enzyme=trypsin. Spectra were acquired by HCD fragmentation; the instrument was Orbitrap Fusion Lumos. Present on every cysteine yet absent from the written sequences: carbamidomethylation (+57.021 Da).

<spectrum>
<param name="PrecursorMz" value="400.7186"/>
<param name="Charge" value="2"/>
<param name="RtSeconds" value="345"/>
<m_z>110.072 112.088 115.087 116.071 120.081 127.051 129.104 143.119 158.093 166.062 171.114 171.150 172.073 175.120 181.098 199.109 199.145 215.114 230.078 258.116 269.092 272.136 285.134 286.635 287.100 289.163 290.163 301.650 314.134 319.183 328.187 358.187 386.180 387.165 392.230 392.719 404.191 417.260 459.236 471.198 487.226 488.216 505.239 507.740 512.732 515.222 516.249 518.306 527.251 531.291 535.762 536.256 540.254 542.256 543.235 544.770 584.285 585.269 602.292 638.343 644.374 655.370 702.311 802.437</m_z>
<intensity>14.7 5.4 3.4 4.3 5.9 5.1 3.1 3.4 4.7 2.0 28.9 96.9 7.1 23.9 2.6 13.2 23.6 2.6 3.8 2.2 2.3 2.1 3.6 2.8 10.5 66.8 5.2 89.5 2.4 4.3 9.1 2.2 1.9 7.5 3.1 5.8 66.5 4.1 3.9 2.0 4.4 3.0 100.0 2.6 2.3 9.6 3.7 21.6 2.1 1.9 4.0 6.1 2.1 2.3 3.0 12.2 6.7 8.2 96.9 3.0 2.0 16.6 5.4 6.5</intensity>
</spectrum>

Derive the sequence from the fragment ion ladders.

The 2+ precursor ion, m/z 400.7186, has neutral mass 799.423 Da.

Stepping through the y ions from the C-terminus, beginning from water plus a proton (19.018):
y1 175.120: +156.102 = R
y 289.163: +114.043 = perhaps N, or G + G
y 404.191: +115.028 = D
y 505.239: +101.048 = T
y 602.292: +97.053 = P
The whole peptide (MH+) lies 198.14 above the last y ion, matching perhaps V + V

Putting the steps together: [gap 198.14]PTD[gap 114.043]R. This is not a full sequence.

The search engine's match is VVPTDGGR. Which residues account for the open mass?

198.14 Da is VV, whose residues add up to 198.137.
114.043 Da is GG, whose residues add up to 114.043.
Peptide mass: 799.419 Da (calculated).

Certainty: 99%
Annotation:
* 505.239 = y5
* 171.150 = a2
* 602.292 = y6
* 301.650 = y6^2
* 289.163 = y3
* 404.191 = y4
* 175.120 = y1
* 199.145 = b2
* 199.109 = int(PT)
* 585.269 = y6-NH3
* 387.165 = y4-NH3
* 584.285 = y6-H2O
* 112.088 = imm(R-NH3)
* 158.093 = y1-NH3
* 487.226 = y5-H2O
* 230.078 = int(DGG)
* 488.216 = y5-NH3
* 215.114 = y2-NH3
* 181.098 = int(PT-H2O)
* 314.134 = int(PTD)
* 272.136 = y3-NH3
* 386.180 = y4-H2O
Probable second peptide in the scan: LGNDFHTNKR (3+, m/z 401.21): b2 171.114, y3 417.260, y4 518.306, y5 655.370, y6 802.437